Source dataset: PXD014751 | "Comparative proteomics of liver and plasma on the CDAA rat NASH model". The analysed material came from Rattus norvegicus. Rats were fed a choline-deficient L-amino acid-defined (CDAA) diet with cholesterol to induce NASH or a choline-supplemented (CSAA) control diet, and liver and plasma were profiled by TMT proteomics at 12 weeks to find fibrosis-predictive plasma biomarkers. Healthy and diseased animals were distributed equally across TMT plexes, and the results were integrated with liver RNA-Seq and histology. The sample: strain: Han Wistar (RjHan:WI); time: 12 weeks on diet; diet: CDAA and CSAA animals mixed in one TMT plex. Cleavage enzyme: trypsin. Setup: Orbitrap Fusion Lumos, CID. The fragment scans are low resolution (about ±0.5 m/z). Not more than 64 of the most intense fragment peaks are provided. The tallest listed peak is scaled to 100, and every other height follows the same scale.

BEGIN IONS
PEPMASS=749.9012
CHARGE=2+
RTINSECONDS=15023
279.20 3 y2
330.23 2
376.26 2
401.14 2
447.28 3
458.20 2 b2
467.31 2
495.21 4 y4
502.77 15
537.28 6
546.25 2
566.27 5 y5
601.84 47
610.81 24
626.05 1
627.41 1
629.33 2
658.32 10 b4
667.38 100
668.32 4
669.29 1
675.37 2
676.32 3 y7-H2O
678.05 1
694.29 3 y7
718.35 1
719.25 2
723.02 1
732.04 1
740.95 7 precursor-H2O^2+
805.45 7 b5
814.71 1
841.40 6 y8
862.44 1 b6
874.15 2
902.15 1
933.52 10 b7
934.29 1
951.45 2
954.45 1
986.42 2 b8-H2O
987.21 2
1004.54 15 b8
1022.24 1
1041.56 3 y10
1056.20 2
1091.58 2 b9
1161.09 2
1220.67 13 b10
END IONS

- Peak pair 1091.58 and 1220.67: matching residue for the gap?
  Peak-to-peak difference 129.09; matches glutamate (E), residue mass 129.04.

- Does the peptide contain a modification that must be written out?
  Yes, the following: a TMT 6/10/11-plex tag on the N-terminus.

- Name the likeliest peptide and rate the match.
  [TMT6plex]-EVSIFGAASELF
Reliability: 0.99

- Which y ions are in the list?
  y2, y4, y5, y7, y8 and y10.

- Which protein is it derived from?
  Hydroxymethylglutaryl-CoA lyase, mitochondrial (Hmgcl, P97519), residues 123 to 134.

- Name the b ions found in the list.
  b2, b4, b5, b6, b7, b8, b9 and b10.

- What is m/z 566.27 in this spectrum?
  The annotation at m/z 566.27 is y5, which stands for the last 5 residues (ASELF), charge 1+.